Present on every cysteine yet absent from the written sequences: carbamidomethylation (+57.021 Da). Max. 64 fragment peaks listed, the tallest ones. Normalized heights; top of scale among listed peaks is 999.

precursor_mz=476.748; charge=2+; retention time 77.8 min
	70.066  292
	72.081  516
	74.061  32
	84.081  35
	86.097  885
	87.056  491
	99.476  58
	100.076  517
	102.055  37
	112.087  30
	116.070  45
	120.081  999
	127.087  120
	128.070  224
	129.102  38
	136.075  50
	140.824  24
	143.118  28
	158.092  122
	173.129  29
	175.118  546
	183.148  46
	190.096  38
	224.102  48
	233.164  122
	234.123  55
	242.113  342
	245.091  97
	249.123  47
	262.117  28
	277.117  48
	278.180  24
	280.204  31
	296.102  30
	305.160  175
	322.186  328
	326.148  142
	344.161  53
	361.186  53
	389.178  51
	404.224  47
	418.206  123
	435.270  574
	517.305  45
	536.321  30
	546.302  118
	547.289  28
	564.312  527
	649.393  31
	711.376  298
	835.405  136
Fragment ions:
175.118  y1
322.186  y2
435.270  y3
564.312  y4
711.376  y5
128.070  b1
242.113  b2
389.178  b3
158.092  y1-NH3
305.160  y2-NH3
546.302  y4-H2O
547.289  y4-NH3
224.102  b2-H2O
100.076  a1
361.186  a3
234.123  internal NF-CO
249.123  internal FE-CO
262.117  internal NF
277.117  internal FE
72.081  Imm-V
86.097  Imm-L/I
87.056  Imm-N
102.055  Imm-E
112.087  Imm-R-NH3
120.081  Imm-F
Proposed sequence: [+27.9949]-VNFEIFR
ID confidence: good, 90%
Lower-ranked matches: none close
Mods: formylation on the N-terminus | Chemical formula: C45H65N11O12 | Calculated mass: 951.4814 Da | Cleavages seen: 6 of 6 | From protein: Iron starvation induced protein (ISIP2A, B7FYL2) | Residues: 346-352 | Protein's organism: Phaeodactylum tricornutum | Stretches of unproven order: none

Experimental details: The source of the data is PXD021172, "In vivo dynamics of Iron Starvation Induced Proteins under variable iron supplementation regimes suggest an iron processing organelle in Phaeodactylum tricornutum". Organism: Phaeodactylum tricornutum. Sample conditions: material: cells. The proteins were cleaved with trypsin. Spectra from Q Exactive Plus.